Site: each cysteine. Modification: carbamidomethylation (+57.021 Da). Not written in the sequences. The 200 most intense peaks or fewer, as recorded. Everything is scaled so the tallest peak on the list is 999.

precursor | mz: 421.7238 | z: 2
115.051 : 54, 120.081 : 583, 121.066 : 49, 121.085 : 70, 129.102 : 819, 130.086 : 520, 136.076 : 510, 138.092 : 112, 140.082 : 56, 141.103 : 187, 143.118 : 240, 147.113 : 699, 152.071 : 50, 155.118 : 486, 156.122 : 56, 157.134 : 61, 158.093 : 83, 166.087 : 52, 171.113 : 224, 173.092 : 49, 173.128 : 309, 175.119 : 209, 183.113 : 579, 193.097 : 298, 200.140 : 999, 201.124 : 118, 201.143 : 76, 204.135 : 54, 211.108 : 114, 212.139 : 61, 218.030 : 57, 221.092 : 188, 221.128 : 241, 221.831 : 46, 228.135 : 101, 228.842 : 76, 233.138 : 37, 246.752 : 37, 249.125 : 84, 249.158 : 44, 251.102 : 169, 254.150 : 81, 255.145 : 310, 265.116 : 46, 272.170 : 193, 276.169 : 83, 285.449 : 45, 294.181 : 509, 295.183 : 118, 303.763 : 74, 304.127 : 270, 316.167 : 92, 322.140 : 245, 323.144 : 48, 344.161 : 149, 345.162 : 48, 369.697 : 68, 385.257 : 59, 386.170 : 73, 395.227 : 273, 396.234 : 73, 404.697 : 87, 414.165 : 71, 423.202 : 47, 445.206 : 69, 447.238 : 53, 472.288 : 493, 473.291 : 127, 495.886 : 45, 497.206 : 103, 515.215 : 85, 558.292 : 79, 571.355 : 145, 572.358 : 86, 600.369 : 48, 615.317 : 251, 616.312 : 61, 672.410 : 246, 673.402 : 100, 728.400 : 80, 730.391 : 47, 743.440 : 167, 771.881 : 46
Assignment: NLGYTFK
Match confidence: high
Close rivals: n/a
Mods: none
Molecular formula: C40H59N9O11
Calculated mass: 841.4334 Da
Error: -0.4 ppm
What each peak is: F immonium = 120.081 | F immonium isotope = 121.085 | y1-H2O = 129.102 | y1-NH3 = 130.086 | Y immonium = 136.076 | y1 = 147.113 | a2 = 200.140 | a2 isotope = 201.143 | b2-NH3 = 211.108 | b2 = 228.135 | y2-H2O = 276.169 | y2 = 294.181 | y2 isotope = 295.183 | int. GYT-H2O = 304.127 | int. GYT = 322.140 | int. GYT isotope = 323.144 | y3 = 395.227 | y3 isotope = 396.234 | y4 = 558.292 | y5 = 615.317 | y6 = 728.400

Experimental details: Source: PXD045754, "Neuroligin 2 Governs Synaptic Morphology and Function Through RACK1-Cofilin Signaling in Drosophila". organism=Drosophila melanogaster. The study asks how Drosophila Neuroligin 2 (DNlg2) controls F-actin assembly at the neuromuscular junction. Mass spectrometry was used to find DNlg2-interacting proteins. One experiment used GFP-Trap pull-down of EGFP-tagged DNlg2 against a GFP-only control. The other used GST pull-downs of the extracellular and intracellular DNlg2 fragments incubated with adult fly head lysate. Conditions of this sample: extract: affinity pull-down. For digestion, trypsin was used. The spectra come from Q Exactive, and fragmentation was by HCD.